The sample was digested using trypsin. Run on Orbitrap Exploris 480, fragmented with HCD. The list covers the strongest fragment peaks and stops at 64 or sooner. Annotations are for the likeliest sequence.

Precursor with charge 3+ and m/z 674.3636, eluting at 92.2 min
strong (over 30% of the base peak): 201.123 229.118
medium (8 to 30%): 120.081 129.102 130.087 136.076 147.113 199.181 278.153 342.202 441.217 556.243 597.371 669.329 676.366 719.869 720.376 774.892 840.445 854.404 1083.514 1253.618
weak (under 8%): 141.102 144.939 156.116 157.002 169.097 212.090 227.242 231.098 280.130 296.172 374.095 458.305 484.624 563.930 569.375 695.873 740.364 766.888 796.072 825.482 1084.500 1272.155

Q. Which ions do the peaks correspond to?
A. 129.102 -> y1-H2O, 130.087 -> y1-NH3, 136.076 -> imm(Y), 147.113 -> y1, 201.123 -> a2, 229.118 -> b2, 278.153 -> y2, 342.202 -> b3, 441.217 -> y3, 556.243 -> y4, 669.329 -> y5, 719.869 -> y12 2+, 720.376 -> y12 2+ 13C, 740.364 -> y6, 774.892 -> y13-H2O 2+, 825.482 -> b7, 840.445 -> y14 2+, 854.404 -> y7, 1083.514 -> y9, 1253.618 -> y11

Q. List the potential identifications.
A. DLILQK[Carbamidomethyl]GITQNALDYMK (confidence 90%)

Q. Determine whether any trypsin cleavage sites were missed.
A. No missed cleavages.

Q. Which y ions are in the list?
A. y1, y2, y3, y4, y5, y6, y7, y9, y11, y12 and y14.

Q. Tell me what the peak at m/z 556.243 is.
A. Assignment for m/z 556.243: y4, i.e. the last 4 residues (DYMK), charge 1+.

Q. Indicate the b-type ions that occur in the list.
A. b2, b3 and b7.